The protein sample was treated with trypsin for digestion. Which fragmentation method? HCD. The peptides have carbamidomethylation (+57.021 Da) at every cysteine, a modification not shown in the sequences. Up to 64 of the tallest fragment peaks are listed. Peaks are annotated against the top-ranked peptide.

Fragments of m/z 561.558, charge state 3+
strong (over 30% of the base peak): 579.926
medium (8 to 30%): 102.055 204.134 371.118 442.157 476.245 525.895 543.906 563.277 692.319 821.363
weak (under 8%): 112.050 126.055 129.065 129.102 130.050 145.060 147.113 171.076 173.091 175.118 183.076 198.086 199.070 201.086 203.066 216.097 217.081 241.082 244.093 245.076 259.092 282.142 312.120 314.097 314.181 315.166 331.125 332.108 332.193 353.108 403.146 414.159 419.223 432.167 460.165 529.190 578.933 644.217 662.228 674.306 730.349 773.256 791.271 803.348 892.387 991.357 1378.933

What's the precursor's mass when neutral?
1681.652 Da, obtained as 3 × (m/z − 1.00728).

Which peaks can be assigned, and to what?
mz,ion
147.113,y1
204.134,y2
332.193,y3
419.223,y4
476.245,y5
563.277,y6
282.142,y6(2+)
692.319,y7
821.363,y8
217.081,b2
332.108,b3
460.165,b5
662.228,b7
791.271,b8
991.357,b10
129.102,y1-18
314.181,y3-18
315.166,y3-17
674.306,y7-18
803.348,y8-18
199.070,b2-18
314.097,b3-18
371.118,b4-18
442.157,b5-18
529.190,b6-18
644.217,b7-18
773.256,b8-18
102.055,a1
129.065,internal GA
145.060,internal SG
173.091,internal EA-28
183.076,internal EA-18
198.086,internal SQ-18
201.086,internal EA
203.066,internal SD
216.097,internal SQ
241.082,internal EE-18
244.093,internal DGA
245.076,internal DE
259.092,internal EE
331.125,internal SDGA
403.146,internal ASDE

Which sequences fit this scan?
ESDGASDEAEESGSQGK, 0.99

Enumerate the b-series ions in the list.
b2, b3, b5, b7, b8 and b10.

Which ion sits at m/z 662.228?
The peak at m/z 662.228 belongs to b7, i.e. the first 7 residues (ESDGASD), charge 1+.

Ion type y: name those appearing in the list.
y1, y2, y3, y4, y5, y6, y7 and y8.